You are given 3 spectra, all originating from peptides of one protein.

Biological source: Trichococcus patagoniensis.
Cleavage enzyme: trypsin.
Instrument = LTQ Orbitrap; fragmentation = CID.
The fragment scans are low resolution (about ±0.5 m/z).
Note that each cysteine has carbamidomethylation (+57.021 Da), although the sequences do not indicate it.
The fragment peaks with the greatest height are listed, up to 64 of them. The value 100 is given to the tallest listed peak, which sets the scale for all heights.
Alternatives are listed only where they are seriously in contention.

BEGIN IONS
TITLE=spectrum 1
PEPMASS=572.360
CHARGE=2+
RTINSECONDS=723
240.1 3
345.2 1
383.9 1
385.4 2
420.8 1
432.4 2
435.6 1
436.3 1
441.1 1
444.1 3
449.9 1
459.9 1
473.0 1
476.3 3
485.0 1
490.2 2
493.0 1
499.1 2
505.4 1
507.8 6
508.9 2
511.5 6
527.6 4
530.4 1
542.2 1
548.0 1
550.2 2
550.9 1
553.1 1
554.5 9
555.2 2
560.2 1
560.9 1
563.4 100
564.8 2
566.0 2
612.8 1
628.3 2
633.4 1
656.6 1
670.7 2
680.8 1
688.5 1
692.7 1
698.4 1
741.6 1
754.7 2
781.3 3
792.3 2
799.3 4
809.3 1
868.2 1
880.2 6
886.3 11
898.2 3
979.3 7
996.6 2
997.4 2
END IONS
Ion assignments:
| m/z | ion |
|---|---|
| 240.1 | b2-H2O |
| 444.1 | y4 |
| 507.8 | y9^2 |
| 563.4 | parent-H2O^2 |
| 886.3 | y8 |
| 898.2 | b8 |
| 979.3 | b9-H2O |
Call: EKSKNLVVVK
Certainty: confident

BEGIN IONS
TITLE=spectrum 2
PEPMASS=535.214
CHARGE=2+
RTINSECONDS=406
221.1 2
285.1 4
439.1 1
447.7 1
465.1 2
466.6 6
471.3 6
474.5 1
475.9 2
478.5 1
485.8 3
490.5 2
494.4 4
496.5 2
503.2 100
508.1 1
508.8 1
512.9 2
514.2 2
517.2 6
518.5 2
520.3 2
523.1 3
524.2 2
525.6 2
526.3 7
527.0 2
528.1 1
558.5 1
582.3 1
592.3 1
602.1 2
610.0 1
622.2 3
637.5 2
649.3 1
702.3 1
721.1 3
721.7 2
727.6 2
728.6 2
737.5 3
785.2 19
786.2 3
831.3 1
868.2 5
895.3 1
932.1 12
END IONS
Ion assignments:
| m/z | ion |
|---|---|
| 285.1 | b2 |
| 466.6 | y7^2 |
| 526.3 | parent-H2O^2 |
| 622.2 | y5 |
| 785.2 | y6 |
| 786.2 | y6 M+1 |
| 932.1 | y7 |
Call: HM(ox)YGM(ox)NER
Certainty: fairly confident

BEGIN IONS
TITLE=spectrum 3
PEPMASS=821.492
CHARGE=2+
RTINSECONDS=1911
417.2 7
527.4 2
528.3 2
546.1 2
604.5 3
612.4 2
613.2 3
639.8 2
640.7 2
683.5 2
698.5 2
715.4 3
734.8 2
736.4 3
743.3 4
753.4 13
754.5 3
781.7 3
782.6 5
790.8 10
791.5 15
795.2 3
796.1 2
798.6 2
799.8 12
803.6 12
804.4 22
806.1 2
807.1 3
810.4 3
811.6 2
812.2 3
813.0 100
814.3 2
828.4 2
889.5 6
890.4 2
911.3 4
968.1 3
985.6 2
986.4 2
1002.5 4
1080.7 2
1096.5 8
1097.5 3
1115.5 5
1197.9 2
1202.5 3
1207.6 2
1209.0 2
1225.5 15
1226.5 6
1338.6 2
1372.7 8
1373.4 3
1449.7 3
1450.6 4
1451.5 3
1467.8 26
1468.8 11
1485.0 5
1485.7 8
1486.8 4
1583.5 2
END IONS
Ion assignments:
| m/z | ion |
|---|---|
| 417.2 | y3 |
| 546.1 | y4 |
| 736.4 | b7-NH3 |
| 743.3 | y14^2 |
| 753.4 | b7 |
| 754.5 | b7 M+1 |
| 810.4 | b8 |
| 811.6 | b8 M+1 |
| 814.3 | y7-H2O |
| 889.5 | y8 |
| 890.4 | y8 M+1 |
| 911.3 | b9 |
| 1002.5 | y9 |
| 1096.5 | b11 |
| 1115.5 | y10 |
| 1202.5 | y11 |
| 1207.6 | b12-H2O |
| 1225.5 | b12 |
| 1226.5 | b12 M+1 |
| 1338.6 | b13 |
| 1372.7 | y13 |
| 1449.7 | b14-H2O |
| 1450.6 | b14-NH3 |
| 1451.5 | b14-NH3 M+1 |
| 1467.8 | b14 |
| 1468.8 | b14 M+1 |
| 1485.7 | y14 |
| 1486.8 | y14 M+1 |
Call: RLGISLLGTGKELER
Certainty: confident

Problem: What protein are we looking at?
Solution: Small ribosomal subunit protein uS4 (rpsD, A0A2T5IR70).

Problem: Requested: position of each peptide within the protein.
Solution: RLGISLLGTGKELER (14-28), HMYGMNER (59-66), EKSKNLVVVK (144-153).

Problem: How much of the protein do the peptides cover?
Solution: 16%, that is 33 of 203 residues.